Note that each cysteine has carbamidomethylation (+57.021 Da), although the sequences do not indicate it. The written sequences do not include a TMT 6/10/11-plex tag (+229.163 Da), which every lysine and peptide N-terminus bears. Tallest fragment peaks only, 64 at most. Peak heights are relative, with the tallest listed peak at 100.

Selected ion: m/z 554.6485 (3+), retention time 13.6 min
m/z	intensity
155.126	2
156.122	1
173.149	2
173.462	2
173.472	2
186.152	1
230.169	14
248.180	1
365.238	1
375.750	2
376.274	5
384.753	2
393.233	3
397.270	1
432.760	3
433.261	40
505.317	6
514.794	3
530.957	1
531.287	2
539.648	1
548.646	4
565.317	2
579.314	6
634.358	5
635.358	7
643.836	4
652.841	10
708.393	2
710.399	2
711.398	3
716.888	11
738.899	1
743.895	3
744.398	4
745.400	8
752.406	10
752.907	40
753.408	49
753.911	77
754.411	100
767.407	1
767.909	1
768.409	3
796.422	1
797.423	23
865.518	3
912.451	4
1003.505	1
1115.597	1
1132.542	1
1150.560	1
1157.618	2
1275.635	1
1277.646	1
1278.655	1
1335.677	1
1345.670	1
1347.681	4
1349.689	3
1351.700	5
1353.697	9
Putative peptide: YKDYEEK
Estimated confidence: almost certain
Mods: only the fixed ones
Formula: C68[13C]12H123N12[15N]3O22
Mass error: -2.6 ppm
Bonds covered: 6 of 6
From protein: Putative farnesyl pyrophosphate protein (CTHT_0028580, G0S7R8)
Order taken from the database: none
Fragment annotation: b3++ = 433.261, y4 = 797.423, tag ion = 230.169, y6++ = 635.358, y2 = 505.317, b5++ = 579.314, y3 = 634.358, y1 = 376.274, b6++ = 643.836, precursor-H2O+++ = 548.646, y5 = 912.451, b4++ = 514.794, b3 = 865.518, b1 = 393.233, b2++ = 375.750, b5 = 1157.618, a1 = 365.238

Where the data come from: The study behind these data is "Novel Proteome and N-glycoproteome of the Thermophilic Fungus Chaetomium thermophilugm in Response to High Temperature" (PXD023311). The sample comes from Thermochaetoides thermophila. Conditions of this sample: strain: CGMCC 3.17990; material: mycelium; medium: CCM medium; time: 3 days growth; temperature: 30, 50 and 55 °C mixed in one TMT set; fraction: 12. Protease: trypsin. Instrument used: Q Exactive Plus. Fragmentation used: HCD.